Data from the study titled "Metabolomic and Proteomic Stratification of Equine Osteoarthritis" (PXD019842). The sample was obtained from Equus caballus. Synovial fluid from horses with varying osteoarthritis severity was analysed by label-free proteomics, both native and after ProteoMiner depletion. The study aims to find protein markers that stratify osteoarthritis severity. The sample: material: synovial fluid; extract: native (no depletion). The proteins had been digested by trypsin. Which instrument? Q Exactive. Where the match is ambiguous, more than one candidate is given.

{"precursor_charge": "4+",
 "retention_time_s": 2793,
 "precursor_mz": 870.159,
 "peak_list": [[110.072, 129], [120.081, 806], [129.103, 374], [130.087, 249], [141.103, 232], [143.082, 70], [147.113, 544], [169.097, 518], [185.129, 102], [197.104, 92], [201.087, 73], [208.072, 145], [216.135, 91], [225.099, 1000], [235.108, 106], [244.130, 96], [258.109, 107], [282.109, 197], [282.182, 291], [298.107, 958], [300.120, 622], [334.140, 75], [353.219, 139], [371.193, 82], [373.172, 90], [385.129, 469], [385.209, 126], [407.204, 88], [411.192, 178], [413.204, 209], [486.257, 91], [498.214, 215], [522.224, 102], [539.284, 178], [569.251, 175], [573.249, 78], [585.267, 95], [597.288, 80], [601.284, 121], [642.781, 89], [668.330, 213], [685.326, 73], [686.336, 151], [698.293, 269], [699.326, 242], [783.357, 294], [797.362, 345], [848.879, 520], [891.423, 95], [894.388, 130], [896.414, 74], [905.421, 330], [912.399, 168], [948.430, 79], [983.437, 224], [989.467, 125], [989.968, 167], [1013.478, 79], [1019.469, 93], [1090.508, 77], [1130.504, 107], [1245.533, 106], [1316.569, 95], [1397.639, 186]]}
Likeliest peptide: SHC[Carbamidomethyl]IAEVKEDDLPSDLPALAADFAEDKEIC[Trioxidation]K [90%]
Modified residues: carbamidomethylation on C3 and trioxidation on C30
Chemical formula: C147H233N37O56S2
Monoisotopic mass: 3476.5963 Da
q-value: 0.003
From protein: Albumin (ALB, P35747)
Observed mass: 3476.607 Da
Order taken from the database: S1-H2, K8-D10, P13-D15, P17-A18, L19-A20, K27-E28
Peaks accounted for: 110.072 immonium H, 120.081 immonium F, 129.103 y1-18, 130.087 y1-17, 141.103 int(PA-28), 143.082 int(AA), 147.113 y1, 169.097 int(PA), 185.129 int(IA), 197.104 a2, 201.087 int(AE), 216.135 int(DK-28), 225.099 b2, 244.130 int(DK), 258.109 int(AAD), 282.109 int(PSD-18), 282.182 int(LPA), 298.107 y2, 300.120 int(PSD), 334.140 int(ADF), 353.219 int(PALA), 371.193 int(LAAD), 373.172 int(KED), 385.129 b3, 411.192 y3, 413.204 int(DLPS), 486.257 int(EVKE), 498.214 b4, 522.224 y4-18, 539.284 int(PALAAD), 569.251 b5, 585.267 b10^2, 642.781 b11^2, 668.330 y5, 698.293 b6, 699.326 b12^2, 783.357 y6, 797.362 b7, 848.879 b15^2, 894.388 y7-18, 896.414 b16-18^2, 905.421 b16^2, 912.399 y7, 983.437 y8, 989.467 b18^2, 989.968 b18^2+i, 1130.504 y9, 1245.533 y10, 1316.569 y11, 1397.639 b12